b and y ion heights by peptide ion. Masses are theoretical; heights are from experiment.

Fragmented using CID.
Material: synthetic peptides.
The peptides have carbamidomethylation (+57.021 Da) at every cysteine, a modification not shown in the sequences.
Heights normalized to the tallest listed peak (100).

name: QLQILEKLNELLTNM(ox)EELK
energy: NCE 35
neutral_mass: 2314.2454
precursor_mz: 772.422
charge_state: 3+
mass_to_charge: [242.150,260.197,370.208,389.239,390.184,440.708,483.293,497.250,518.282,540.824,553.792,596.377,605.346,661.888,665.317,675.334,718.430,725.419,779.360,795.924,853.514,860.445,880.408,899.493,916.987,964.014,966.598,973.529,993.492,1028.535,1037.559,1080.641,1085.077,1094.101,1106.576,1209.684,1235.619,1322.768,1349.662,1435.852]
intensity: [3,6,5,5,2,7,6,12,8,2,8,22,14,29,9,3,29,15,19,9,2,19,100,8,28,7,3,24,45,24,43,1,21,2,9,5,2,3,1,1]
ann: ["b2","y2","b3","y3","y6^2+","y7^2+","b4","y8^2+","y4","b9^2+","y9^2+","b5","b10^2+","b11^2+","y5","y11^2+","b12^2+","b6","y6","y13^2+","b7","y14^2+","y7","b15^2+","y15^2+","b16^2+","b8","y16^2+","y8","b17^2+","y17^2+","b9","b18^2+","y18^2+","y9","b10","y10","b11","y11","b12"]

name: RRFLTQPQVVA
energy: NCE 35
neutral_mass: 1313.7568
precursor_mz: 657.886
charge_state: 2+
mass_to_charge: [313.210,401.738,416.250,450.264,460.278,513.303,514.293,563.828,573.362,613.362,641.362,674.410,742.409,802.468,1027.580,1126.648,1158.663]
intensity: [3,3,1,10,1,17,100,88,7,81,6,1,2,13,3,2,3]
ann: ["b2","b6^2+","y4","b7^2+","b3","y5","b8^2+","b9^2+","b4","b10^2+","y6","b5","y7","b6","b8","b9","y10"]

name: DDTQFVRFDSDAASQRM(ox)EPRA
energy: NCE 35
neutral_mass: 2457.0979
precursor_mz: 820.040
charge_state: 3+
mass_to_charge: [343.209,531.261,566.780,667.810,775.388,798.857,920.416,1058.455,1124.501,1326.560]
intensity: [15,1,19,9,6,100,2,29,7,11]
ann: ["y3","y9^2+","y10^2+","y12^2+","y6","y14^2+","b16^2+","b18^2+","b9","b11"]

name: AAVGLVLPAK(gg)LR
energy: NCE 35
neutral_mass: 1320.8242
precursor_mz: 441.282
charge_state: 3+
mass_to_charge: [143.081,175.119,242.150,265.674,288.203,299.171,349.719,406.261,412.255,455.795,511.324,512.337,517.821,530.341,540.848,574.364,590.382,601.378,624.408,625.901,698.431,811.515]
intensity: [9,2,7,1,3,2,56,15,8,4,18,15,8,5,76,1,100,2,9,10,34,5]
ann: ["b2","y1","b3","y3^2+","y2","b4","y5^2+","y6^2+","b5","y7^2+","b6","y8^2+","b10^2+","y3","y9^2+","b11^2+","y10^2+","y4","b7","y11^2+","y5","y6"]

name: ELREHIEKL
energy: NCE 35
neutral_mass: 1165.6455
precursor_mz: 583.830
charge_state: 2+
mass_to_charge: [243.134,251.665,260.197,384.716,389.239,399.235,454.235,462.767,502.324,518.283,519.309,528.278,639.382,665.337,768.425,778.421,907.463,924.526]
intensity: [4,1,15,1,12,4,22,8,10,100,44,23,7,19,2,44,56,2]
ann: ["b2","y4^2+","y2","y6^2+","y3","b3","b7^2+","y7^2+","y4","b8^2+","y8^2+","b4","y5","b5","y6","b6","b7","y7"]

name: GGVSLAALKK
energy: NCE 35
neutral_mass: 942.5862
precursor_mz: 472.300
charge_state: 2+
mass_to_charge: [147.113,214.119,275.208,301.151,322.229,365.745,388.292,399.248,414.235,415.279,443.790,459.329,485.272,530.366,556.309,643.450,669.393,730.482,797.488,829.551]
intensity: [7,9,11,12,2,40,11,2,8,43,18,34,4,82,8,47,15,100,5,3]
ann: ["y1","b3","y2","b4","y6^2+","y7^2+","y3","b9^2+","b5","y8^2+","y9^2+","y4","b6","y5","b7","y6","b8","y7","b9","y8"]